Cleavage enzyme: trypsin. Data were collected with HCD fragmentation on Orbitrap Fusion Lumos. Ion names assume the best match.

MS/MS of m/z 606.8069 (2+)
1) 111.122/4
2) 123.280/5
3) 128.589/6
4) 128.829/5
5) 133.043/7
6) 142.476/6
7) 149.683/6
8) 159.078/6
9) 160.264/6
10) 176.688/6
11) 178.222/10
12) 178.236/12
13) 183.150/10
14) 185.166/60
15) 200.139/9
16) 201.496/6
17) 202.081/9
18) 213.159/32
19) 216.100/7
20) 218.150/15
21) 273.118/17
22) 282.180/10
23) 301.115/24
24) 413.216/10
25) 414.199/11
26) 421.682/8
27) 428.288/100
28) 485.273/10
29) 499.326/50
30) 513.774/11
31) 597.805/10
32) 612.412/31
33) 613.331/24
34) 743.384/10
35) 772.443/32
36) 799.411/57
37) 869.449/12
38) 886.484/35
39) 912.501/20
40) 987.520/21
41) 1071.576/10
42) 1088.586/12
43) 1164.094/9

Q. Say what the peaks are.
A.
159.078 → a2
273.118 → a3
301.115 → b3
413.216 → y3
414.199 → b4
513.774 → y8^2+
597.805 → parent-18^2+
613.331 → y5
799.411 → y6
912.501 → y7

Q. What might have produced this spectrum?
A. DANLWSLHEK (0.99)